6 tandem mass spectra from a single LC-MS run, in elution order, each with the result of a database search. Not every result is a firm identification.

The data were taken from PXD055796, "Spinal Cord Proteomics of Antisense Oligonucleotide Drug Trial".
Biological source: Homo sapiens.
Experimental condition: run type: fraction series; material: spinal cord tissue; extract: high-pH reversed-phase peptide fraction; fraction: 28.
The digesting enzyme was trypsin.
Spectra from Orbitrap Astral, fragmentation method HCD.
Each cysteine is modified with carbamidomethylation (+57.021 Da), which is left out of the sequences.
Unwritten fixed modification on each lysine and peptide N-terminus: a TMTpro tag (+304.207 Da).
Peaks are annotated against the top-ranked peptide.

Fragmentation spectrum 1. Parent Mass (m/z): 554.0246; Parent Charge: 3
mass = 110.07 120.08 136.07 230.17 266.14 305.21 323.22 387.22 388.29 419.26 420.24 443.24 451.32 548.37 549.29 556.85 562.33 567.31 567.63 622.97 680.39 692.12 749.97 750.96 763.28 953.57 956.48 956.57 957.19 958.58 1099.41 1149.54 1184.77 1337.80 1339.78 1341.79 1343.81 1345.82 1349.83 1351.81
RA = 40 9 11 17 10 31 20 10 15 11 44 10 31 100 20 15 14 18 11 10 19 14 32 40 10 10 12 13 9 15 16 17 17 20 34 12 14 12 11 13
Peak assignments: no ion series assigned
First choice: unknown

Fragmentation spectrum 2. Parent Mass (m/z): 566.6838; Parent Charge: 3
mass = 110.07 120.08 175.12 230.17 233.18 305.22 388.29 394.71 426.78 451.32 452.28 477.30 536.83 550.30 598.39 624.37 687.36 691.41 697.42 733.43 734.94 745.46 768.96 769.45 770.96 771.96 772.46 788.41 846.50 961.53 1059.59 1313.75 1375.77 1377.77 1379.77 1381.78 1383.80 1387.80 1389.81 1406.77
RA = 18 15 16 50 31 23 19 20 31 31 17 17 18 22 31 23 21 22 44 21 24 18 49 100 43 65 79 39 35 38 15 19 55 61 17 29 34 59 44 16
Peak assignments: no ion series assigned
First choice: none found

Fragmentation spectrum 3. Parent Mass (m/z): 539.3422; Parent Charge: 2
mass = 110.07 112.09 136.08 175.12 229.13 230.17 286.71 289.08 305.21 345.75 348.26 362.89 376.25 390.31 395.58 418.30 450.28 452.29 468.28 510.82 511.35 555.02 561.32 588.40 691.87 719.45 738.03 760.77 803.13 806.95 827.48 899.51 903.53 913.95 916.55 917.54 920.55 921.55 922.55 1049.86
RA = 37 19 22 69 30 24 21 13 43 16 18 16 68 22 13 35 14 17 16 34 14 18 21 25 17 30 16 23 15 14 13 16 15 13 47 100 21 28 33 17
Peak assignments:
175.12	y1
305.21	intact tag
418.30	b1
719.45	b4
229.13	y2-NH3
588.40	b3
390.31	a1
561.32	y5
112.09	imm. R-NH3
First choice: IVAMIAR
Confidence: 70%
Other possibilities: other 30%

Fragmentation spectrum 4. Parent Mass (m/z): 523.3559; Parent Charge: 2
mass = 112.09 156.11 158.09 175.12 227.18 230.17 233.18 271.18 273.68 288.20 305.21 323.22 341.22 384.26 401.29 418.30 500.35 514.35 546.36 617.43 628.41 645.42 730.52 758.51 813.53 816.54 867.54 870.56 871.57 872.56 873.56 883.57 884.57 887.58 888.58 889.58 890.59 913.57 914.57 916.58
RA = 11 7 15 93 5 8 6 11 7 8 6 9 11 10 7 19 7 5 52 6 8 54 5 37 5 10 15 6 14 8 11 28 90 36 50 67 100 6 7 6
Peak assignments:
175.12	y1
645.42	b4
546.36	b3
758.51	b5
418.30	b1
158.09	y1-NH3
271.18	y2-NH3
341.22	int(GAVI)
112.09	imm. R-NH3
384.26	y3-NH3
628.41	y6
288.20	y2
401.29	y3
500.35	y4
617.43	a4
305.21	intact tag
514.35	p-H2O^2
First choice: LGAVILR
Confidence: 75%
Other possibilities: other 25%

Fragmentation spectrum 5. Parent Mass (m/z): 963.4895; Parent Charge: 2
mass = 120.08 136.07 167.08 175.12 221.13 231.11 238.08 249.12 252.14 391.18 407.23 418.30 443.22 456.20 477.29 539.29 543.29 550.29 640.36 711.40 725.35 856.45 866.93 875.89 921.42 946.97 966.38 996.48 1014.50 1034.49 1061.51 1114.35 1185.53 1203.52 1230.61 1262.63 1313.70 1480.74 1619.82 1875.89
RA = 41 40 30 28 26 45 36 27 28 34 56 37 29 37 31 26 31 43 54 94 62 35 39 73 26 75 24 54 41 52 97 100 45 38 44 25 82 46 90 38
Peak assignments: no ion series assigned
First choice: not identified

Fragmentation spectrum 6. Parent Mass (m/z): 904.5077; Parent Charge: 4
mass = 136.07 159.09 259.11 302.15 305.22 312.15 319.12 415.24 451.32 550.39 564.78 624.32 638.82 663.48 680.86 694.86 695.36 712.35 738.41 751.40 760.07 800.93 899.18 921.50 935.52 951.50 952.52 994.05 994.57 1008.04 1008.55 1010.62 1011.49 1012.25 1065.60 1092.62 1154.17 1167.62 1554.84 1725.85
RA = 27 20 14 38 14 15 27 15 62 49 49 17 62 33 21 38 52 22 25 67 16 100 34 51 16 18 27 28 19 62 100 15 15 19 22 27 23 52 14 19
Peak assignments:
800.93	b11^2
1008.55	b15^2+i
751.40	b10^2
451.32	y1
1008.04	b15^2
695.36	b9^2+i
550.39	y2
564.78	b7^2
694.86	b9^2
302.15	int(PFG)
663.48	y3
136.07	imm. Y
951.50	b14^2
First choice: VNSEQEHFLIVPFGLLYSEVTASSLVK
Confidence: 90%